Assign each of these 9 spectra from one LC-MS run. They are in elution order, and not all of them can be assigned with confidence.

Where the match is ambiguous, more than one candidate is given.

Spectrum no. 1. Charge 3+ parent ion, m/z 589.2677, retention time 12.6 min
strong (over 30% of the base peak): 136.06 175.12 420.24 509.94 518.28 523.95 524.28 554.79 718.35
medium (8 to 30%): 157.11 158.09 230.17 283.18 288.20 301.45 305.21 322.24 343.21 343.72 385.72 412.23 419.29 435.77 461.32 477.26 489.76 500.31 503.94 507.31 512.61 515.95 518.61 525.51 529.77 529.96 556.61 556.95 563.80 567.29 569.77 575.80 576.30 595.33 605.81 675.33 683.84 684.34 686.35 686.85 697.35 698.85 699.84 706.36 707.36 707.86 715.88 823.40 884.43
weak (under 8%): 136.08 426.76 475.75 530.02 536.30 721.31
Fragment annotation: 175.12 -> y1 +R, 343.21 -> y3 +PA, 420.24 -> b1 +[TMTpro]-D, 477.26 -> b2 +G, 385.72 -> b4 2+ +HR, 157.11 -> y1-H2O, 158.09 -> y1-NH3, 412.23 -> y4-H3PO4, 556.61 -> p-H3PO4 3+, 136.08 -> immonium Y, 305.21 -> intact tag, 556.95 -> p-H3PO4 3+ isotope
Leading candidate: [TMTpro]-DGHRY[Phospho]SRS[Phospho]PAR
Posterior probability: 0.60
Alternative assignments: [TMTpro]-DGHRYS[Phospho]RS[Phospho]PAR [0.35]
Localization is not certain.
From protein: CLK4-associating serine/arginine rich protein (Clasrp, Q8CFC7)
Protein positions: 443-453

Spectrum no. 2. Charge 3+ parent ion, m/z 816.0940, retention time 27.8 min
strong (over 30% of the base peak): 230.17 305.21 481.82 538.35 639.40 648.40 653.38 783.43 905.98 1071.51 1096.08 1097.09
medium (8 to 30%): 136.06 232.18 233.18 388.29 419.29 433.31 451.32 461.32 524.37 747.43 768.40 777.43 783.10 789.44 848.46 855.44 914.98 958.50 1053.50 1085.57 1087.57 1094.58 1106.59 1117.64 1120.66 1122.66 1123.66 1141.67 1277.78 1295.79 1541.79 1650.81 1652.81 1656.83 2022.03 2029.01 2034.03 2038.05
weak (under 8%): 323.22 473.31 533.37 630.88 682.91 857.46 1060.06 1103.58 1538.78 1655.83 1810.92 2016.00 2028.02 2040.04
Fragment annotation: 451.32 -> y1 +K[TMTpro], 538.35 -> y2 +S, 653.38 -> y3 +D, 768.40 -> y4 +D, 855.44 -> y5 +S, 1071.51 -> y7 +SE, 461.32 -> b1 +[TMTpro]-R, 1053.50 -> y7-H2O, 481.82 -> b3-H3PO4 2+, 1277.78 -> b6-H3PO4, 639.40 -> b6-H3PO4 2+, 682.91 -> b7-H3PO4 2+, 747.43 -> b8-H3PO4 2+, 848.46 -> b10-H3PO4 2+, 905.98 -> b11-H3PO4 2+, 783.43 -> p-H3PO4 3+, 305.21 -> intact tag
Leading candidate: [TMTpro]-RK[TMTpro]S[Phospho]LSDSESDDSK[TMTpro]
Posterior probability: 0.90
From protein: Chromobox protein homolog 3 (Cbx3, P23198)
Protein positions: 91-103
Order not shown by the fragments: K2-D6, S7-E8

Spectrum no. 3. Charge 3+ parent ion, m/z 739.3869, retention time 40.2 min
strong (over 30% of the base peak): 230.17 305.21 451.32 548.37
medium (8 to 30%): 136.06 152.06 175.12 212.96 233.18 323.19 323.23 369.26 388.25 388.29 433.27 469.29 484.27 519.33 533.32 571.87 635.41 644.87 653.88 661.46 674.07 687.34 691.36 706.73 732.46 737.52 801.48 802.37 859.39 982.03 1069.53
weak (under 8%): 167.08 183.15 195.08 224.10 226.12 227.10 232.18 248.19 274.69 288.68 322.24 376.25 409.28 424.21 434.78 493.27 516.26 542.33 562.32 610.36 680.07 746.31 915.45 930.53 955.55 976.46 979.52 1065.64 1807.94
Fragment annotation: 451.32 -> y1 +K[TMTpro], 548.37 -> y2 +P, 274.69 -> y2 2+, 635.41 -> y3 +S, 732.46 -> y4 +P, 737.52 -> b1 +[TMTpro]-K[TMTpro], 369.26 -> b1 2+, 434.78 -> b2 2+ +M, 801.48 -> y5-H3PO4, 955.55 -> y7-H3PO4, 469.29 -> b3-H3PO4 2+, 1065.64 -> b4-H3PO4, 533.32 -> b4-H3PO4 2+, 610.36 -> b6-H3PO4 2+, 706.73 -> p-H3PO4 3+, 305.21 -> intact tag
Leading candidate: [TMTpro]-K[TMTpro]MS[Phospho]QPGS[Phospho]PSPK[TMTpro]
Posterior probability: 0.98
From protein: Chromodomain-helicase-DNA-binding protein 4 (Chd4, Q6PDQ2)
Protein positions: 1522-1532
Order not shown by the fragments: S3-S7

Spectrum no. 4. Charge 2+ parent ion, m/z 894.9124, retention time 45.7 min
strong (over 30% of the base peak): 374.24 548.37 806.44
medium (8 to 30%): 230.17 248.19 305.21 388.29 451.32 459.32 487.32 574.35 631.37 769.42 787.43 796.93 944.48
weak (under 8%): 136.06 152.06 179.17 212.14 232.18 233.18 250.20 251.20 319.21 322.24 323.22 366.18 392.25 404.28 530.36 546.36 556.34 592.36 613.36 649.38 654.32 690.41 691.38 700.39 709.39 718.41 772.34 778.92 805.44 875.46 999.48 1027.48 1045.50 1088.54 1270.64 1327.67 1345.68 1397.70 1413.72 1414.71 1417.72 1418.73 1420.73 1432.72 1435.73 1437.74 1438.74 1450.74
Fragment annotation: 451.32 -> y1 +K[+304.2071], 548.37 -> y2 +P, 709.39 -> y3 +C[+58.0055], 806.44 -> y4 +P, 392.25 -> b1 +[+304.2071]-S, 592.36 -> b3 +LS, 649.38 -> b4 +G, 530.36 -> y2-H2O, 691.38 -> y3-H2O, 875.46 -> y5-H3PO4, 487.32 -> b2-H2O, 574.35 -> b3-H2O, 631.37 -> b4-H2O, 718.41 -> b5-H3PO4, 305.21 -> intact tag
Leading candidate: [+304.2071]-SLSGS[+79.9663]S[+79.9663]PC[+58.0055]PK[+304.2071]
Posterior probability: 0.85
From protein: Serine/arginine repetitive matrix protein 2 (Srrm2, Q8BTI8)
Protein positions: 773-782

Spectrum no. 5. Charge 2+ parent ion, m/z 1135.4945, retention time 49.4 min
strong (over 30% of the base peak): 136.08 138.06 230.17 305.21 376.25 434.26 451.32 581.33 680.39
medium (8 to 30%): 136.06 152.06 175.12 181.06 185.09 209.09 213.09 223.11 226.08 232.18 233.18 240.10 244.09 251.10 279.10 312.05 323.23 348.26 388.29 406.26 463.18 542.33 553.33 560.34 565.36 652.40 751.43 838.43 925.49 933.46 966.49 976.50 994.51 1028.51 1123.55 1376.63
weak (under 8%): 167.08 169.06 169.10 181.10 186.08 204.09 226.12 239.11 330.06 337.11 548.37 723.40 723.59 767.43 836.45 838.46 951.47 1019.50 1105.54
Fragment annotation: 451.32 -> y1 +K[TMTpro], 565.36 -> y2 +N, 751.43 -> y4 +GE, 838.46 -> y5 +S, 925.49 -> y6 +S, 434.26 -> b1 +[TMTpro]-E, 581.33 -> b2 +F, 680.39 -> b3 +V, 767.43 -> b4 +S, 994.51 -> y7-H3PO4, 1123.55 -> y8-H3PO4, 836.45 -> b5-H3PO4, 951.47 -> b6-H3PO4, 406.26 -> a1, 553.33 -> a2, 652.40 -> a3, 305.21 -> intact tag
Leading candidate: [TMTpro]-EFVSS[Phospho]DES[Phospho]SSGENK[TMTpro]
Posterior probability: 0.95
From protein: FACT complex subunit SSRP1 (Ssrp1, Q08943)
Protein positions: 664-677
Order not shown by the fragments: S5-S8, G11-E12

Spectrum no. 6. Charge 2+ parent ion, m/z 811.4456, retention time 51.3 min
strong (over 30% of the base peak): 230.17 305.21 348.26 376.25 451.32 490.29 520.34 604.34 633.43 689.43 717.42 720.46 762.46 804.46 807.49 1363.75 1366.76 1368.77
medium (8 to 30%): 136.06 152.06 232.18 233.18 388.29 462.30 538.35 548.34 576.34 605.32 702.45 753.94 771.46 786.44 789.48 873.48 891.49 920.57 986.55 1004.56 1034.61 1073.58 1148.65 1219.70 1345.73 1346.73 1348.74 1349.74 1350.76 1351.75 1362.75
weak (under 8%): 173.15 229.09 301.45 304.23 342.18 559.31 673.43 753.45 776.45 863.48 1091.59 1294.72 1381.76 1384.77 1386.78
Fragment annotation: 451.32 -> y1 +K[TMTpro], 376.25 -> b1 +[TMTpro]-A, 490.29 -> b2 +N, 604.34 -> b3 +N, 717.42 -> b4 +L, 804.46 -> b5 +S, 891.49 -> b6 +S, 520.34 -> y2-H3PO4, 633.43 -> y3-H3PO4, 720.46 -> y4-H3PO4, 807.49 -> y5-H3PO4, 920.57 -> y6-H3PO4, 786.44 -> b5-H2O, 873.48 -> b6-H2O, 348.26 -> a1, 462.30 -> a2, 576.34 -> a3, 689.43 -> a4, 776.45 -> a5, 762.46 -> p-H3PO4 2+, 229.09 -> NN internal, 342.18 -> NNL internal, 305.21 -> intact tag
Leading candidate: [TMTpro]-ANNLSSLS[Phospho]K[TMTpro]
Posterior probability: 0.99
From protein: Vesicle-trafficking protein SEC22b (Sec22b, O08547)
Protein positions: 170-178
Order not shown by the fragments: L7-S8

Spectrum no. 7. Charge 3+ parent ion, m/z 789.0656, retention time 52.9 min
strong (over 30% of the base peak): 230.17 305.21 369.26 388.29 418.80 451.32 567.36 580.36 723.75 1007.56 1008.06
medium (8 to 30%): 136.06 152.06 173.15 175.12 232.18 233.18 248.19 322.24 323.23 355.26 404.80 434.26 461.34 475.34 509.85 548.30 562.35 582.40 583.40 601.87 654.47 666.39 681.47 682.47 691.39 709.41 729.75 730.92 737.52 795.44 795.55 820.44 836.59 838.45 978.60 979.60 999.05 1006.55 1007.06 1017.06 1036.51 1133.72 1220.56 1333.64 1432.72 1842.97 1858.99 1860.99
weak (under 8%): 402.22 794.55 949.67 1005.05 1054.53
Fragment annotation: 451.32 -> y1 +K[TMTpro], 580.36 -> y2 +E, 709.41 -> y3 +E, 838.45 -> y4 +E, 737.52 -> b1 +[TMTpro]-K[TMTpro], 369.26 -> b1 2+, 836.59 -> b2 +V, 418.80 -> b2 2+, 949.67 -> b3 +L, 475.34 -> b3 2+, 562.35 -> y2-H2O, 691.39 -> y3-H2O, 820.44 -> y4-H2O, 1036.51 -> y6-H3PO4, 509.85 -> b4-H3PO4 2+, 1133.72 -> b5-H3PO4, 567.36 -> b5-H3PO4 2+, 305.21 -> intact tag
Leading candidate: [TMTpro]-K[TMTpro]VLS[Phospho]DS[Phospho]EEEEK[TMTpro]
Posterior probability: 0.99
From protein: PH-interacting protein (Phip, Q8VDD9)
Protein positions: 1278-1288
Order not shown by the fragments: S4-E7

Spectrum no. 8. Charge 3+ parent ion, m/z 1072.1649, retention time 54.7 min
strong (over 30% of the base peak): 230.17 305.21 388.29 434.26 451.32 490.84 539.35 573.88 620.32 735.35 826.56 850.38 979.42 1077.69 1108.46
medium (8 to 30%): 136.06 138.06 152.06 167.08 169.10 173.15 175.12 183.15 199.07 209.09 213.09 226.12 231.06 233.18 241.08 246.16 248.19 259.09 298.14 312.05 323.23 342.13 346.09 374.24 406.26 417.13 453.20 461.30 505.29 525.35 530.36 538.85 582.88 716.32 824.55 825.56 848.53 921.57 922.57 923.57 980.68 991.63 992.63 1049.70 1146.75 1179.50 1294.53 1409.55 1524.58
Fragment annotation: 451.32 -> y1 +K[TMTpro], 980.68 -> y3 +PK[TMTpro], 490.84 -> y3 2+, 434.26 -> b1 +[TMTpro]-E, 505.29 -> b2 +A, 620.32 -> b3 +D, 735.35 -> b4 +D, 850.38 -> b5 +D, 979.42 -> b6 +E, 1108.46 -> b7 +E, 1179.50 -> b8 +A, 1294.53 -> b9 +D, 1409.55 -> b10 +D, 1524.58 -> b11 +D, 1049.70 -> y4-H3PO4, 525.35 -> y4-H3PO4 2+, 1146.75 -> y5-H3PO4, 573.88 -> y5-H3PO4 2+, 406.26 -> a1, 231.06 -> DD internal, 241.08 -> EE-H2O internal, 259.09 -> EE internal, 346.09 -> DDD internal, 417.13 -> ADDD internal, 530.36 -> PK[TMTpro] internal, 305.21 -> intact tag
Leading candidate: [TMTpro]-EADDDEEADDDVSEMPS[Phospho]PK[TMTpro]K[TMTpro]
Posterior probability: 0.99
From protein: DNA (cytosine-5)-methyltransferase 1 (Dnmt1, P13864)
Protein positions: 701-720
Order not shown by the fragments: V12-S17, P18-K19

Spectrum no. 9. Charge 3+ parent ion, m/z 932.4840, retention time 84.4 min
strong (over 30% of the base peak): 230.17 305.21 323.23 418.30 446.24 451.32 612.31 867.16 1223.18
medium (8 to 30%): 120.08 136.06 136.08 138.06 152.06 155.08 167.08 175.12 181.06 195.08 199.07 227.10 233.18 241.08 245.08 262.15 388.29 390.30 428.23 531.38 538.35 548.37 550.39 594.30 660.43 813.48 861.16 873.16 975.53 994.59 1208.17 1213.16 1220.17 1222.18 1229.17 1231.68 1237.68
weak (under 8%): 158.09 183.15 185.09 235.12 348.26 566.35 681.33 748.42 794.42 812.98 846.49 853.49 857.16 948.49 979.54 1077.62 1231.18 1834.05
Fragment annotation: 175.12 -> y1 +R, 262.15 -> y2 +S, 446.24 -> y4 +PS, 418.30 -> b1 +[TMTpro]-L, 531.38 -> b2 +L, 660.43 -> b3 +E, 846.49 -> b5 +GE, 975.53 -> b6 +E, 158.09 -> y1-NH3, 428.23 -> y4-H2O, 612.31 -> y6-H3PO4, 994.59 -> b12-H3PO4 2+, 390.30 -> a1, 305.21 -> intact tag
Leading candidate: [TMTpro]-LLEGEEERLK[TMTpro]LS[Phospho]PS[Phospho]PSSR
Posterior probability: 0.99
Order not shown by the fragments: G4-E5, E7-S14, P15-S16

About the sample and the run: This sample is of Mus musculus origin. The study looks for mechanisms of therapeutic escape in CRLF2-rearranged Ph-like acute lymphoblastic leukemia patient-derived xenografts treated in vivo with the JAK inhibitor ruxolitinib. Leukemia cells harvested at five treatment timepoints from two xenograft models were combined in one TMT16 phosphoproteomics pool. The pool was fractionated, and each run is one fraction. The sample: run type: fraction series; material: leukemia cells from xenograft; health: CRLF2-rearranged Ph-like B-cell acute lymphoblastic leukemia; treatment: ruxolitinib in vivo; extract: TiO2 phosphopeptide enrichment; mixed channels: ruxolitinib 0, 3, 7, 28, 56 days in two xenograft models; fraction: 9. Cleavage enzyme: trypsin. Instrument: Q Exactive HF (fragmentation by HCD).